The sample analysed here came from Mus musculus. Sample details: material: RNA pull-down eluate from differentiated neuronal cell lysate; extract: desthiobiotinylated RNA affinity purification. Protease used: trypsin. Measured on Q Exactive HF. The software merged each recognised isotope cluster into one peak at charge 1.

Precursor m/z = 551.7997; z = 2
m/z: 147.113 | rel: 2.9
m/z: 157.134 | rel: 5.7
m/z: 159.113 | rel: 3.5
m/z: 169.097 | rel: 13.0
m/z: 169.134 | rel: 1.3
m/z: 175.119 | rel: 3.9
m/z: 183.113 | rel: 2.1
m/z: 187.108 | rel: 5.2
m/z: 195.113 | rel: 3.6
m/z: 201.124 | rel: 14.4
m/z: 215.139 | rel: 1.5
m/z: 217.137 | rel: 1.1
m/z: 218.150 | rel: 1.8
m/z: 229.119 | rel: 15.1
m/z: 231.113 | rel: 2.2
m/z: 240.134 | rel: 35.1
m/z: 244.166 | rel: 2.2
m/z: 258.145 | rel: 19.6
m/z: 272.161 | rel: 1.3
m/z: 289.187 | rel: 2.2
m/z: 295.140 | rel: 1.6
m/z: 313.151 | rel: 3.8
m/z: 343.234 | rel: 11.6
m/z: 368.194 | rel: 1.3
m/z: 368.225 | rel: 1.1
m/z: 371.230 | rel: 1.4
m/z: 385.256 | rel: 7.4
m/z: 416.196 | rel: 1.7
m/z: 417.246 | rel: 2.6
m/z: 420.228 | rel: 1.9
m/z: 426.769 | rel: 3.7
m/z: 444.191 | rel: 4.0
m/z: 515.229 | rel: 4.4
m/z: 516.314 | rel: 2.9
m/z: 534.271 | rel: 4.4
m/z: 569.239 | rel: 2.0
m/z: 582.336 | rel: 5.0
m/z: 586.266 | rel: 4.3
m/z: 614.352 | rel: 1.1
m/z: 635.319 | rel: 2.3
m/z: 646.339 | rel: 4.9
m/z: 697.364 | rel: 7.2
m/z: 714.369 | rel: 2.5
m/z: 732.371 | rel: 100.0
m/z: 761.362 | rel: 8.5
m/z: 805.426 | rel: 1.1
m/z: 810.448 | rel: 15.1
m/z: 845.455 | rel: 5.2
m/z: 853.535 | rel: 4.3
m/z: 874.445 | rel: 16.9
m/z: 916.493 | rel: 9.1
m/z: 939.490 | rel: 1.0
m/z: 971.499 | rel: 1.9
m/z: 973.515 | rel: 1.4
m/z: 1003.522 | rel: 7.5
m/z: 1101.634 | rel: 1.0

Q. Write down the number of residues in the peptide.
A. Its length is 11 residues.

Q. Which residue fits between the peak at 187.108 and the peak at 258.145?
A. The interval measures 71.037 and matches alanine (A), residue mass 71.037.

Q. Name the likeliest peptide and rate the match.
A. {"VSAIPTNMAAK": "99%"}

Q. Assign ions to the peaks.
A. 147.113 is y_1 +K | 218.150 is y_2 +A | 289.187 is y_3 +A | 420.228 is y_4 +M | 534.271 is y_5 +N | 635.319 is y_6 +T | 732.371 is y_7 +P | 845.455 is y_8 +I | 916.493 is y_9 +A | 1003.522 is y_10 +S | 187.108 is b_2 +VS | 258.145 is b_3 +A | 371.230 is b_4 +I | 201.124 is y_2-NH3 | 272.161 is y_3-NH3 | 169.097 is b_2-H2O | 240.134 is b_3-H2O | 159.113 is a_2 | 343.234 is a_4 | 295.140 is internal PTN-H2O | 313.151 is internal PTN | 444.191 is internal PTNM | 515.229 is internal PTNMA | 586.266 is internal PTNMAA

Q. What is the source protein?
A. Zinc finger RNA-binding protein (Zfr, O88532), residues 485 to 495.

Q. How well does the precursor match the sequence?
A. Calculation gives m/z 551.7999, hence an error of -0.3 ppm.